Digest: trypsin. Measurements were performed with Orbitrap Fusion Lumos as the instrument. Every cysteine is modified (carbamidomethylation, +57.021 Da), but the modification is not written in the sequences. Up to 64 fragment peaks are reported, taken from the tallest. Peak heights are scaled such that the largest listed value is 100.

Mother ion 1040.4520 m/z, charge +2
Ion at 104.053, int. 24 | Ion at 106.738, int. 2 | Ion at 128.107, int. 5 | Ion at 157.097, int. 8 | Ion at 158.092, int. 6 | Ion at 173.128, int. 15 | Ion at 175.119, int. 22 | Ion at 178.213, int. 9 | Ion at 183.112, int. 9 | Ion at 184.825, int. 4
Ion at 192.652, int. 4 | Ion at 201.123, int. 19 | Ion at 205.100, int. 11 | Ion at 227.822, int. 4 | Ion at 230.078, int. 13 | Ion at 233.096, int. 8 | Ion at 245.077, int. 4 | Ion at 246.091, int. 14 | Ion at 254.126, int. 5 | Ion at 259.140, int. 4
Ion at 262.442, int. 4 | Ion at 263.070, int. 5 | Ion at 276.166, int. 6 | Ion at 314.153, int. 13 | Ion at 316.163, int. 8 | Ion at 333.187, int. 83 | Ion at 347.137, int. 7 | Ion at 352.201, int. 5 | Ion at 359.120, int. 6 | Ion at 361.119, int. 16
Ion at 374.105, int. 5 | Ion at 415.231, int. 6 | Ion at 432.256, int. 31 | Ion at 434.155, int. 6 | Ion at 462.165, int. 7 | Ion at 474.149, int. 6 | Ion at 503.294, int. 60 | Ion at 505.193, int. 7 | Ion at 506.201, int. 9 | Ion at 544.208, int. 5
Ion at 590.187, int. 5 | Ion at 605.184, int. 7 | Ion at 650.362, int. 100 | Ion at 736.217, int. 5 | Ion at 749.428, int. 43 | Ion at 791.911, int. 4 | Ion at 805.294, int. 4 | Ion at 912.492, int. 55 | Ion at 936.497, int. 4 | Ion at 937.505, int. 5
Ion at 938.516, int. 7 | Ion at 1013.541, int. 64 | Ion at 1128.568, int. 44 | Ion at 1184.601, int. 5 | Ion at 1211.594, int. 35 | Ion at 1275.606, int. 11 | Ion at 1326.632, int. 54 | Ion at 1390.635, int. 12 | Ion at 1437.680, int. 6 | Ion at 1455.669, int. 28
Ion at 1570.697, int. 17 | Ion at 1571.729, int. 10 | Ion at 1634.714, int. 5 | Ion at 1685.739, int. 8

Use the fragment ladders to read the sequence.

The neutral mass calculated from the precursor m/z 1040.4520 and charge 2+ is 2078.889 Da.

y series, C-terminal end first, starting from the mass of water plus a proton (19.018):
y1 175.119: +156.101 = R
y2 276.166: +101.047 = T
y3 333.187: +57.021 = G
y4 432.256: +99.069 = V
y5 503.294: +71.038 = A
y6 650.362: +147.068 = F
y7 749.428: +99.066 = V
y8 912.492: +163.064 = Y
y9 1013.541: +101.049 = T
y10 1128.568: +115.027 = D
y11 1275.606: +147.038 = M(+15.99)
y12 1390.635: +115.029 = D
Final y -> MH+: 689.26 = an unresolved gap

What the steps support is {689.26}DM[Oxidation]DTYVFAVGTR; they leave the rest open.

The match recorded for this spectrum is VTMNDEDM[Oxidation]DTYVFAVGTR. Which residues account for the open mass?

VTMNDE accounts for the 689.26 gap (calc. 689.269).
The peptide's calculated mass is 2078.893 Da.

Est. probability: 99%
Fragment assignments:
104.053 → Imm-M
157.097 → int(VG)
158.092 → y1-17
173.128 → a2
175.119 → y1
183.112 → b2-18
201.123 → b2
205.100 → int(TM-28)
230.078 → int(ND)
233.096 → int(TM)
245.077 → int(DE)
246.091 → int(MN)
259.140 → y2-17
263.070 → int(DM[Oxidation])
276.166 → y2
314.153 → b3-18
316.163 → y3-17
333.187 → y3
347.137 → int(TMN)
359.120 → int(NDE)
361.119 → int(MND)
415.231 → y4-17
432.256 → y4
462.165 → int(TMND)
474.149 → int(NDED)
503.294 → y5
544.208 → b5-17
650.362 → y6
749.428 → y7
912.492 → y8
1013.541 → y9
1128.568 → y10
1275.606 → y11
1326.632 → y12-64
1390.635 → y12
1455.669 → y13-64
1570.697 → y14-64